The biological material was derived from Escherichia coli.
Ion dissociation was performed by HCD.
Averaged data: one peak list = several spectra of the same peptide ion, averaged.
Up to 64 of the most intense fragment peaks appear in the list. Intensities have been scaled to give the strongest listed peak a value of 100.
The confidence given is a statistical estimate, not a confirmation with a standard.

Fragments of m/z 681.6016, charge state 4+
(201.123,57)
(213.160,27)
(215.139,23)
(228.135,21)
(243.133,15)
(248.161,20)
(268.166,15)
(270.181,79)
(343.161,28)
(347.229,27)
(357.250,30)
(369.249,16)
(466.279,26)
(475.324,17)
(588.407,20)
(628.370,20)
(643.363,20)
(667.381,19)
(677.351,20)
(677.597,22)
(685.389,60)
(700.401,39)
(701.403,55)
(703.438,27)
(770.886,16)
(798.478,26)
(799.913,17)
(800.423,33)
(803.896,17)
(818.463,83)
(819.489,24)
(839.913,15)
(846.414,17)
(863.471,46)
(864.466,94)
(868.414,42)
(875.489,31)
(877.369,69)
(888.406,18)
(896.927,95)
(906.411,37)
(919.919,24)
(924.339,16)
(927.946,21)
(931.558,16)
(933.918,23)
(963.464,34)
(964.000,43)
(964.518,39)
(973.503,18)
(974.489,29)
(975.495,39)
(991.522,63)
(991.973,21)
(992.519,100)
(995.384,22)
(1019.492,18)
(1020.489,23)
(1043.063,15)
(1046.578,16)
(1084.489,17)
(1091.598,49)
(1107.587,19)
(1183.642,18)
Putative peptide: K[Carbamidomethyl]VLESAIANAEHNDGADIDDLKVTK 50%; or [Carbamidomethyl]-KVLESAIANAEHNDGADIDDLKVTK 35%; or KVLE[Carbamidomethyl]SAIANAEHNDGADIDDLKVTK 10%
Protein match: Large ribosomal subunit protein uL22 (rplV, P61175); Position in protein: 49-73; Species: Escherichia coli
Peak annotations under the best match:
248.161	y2
347.229	y3
475.324	y4
588.407	y5
703.438	y6
818.463	y7
466.279	y8++
1046.578	y9
770.886	y14++
927.946	y17++
963.464	y18++
685.389	b6
798.478	b7
1183.642	b11
803.896	b15++
896.927	b17++
268.166	b2-NH3
667.381	b6-H2O
677.351	precursor-NH3++++
677.597	precursor-NH3++++ isotope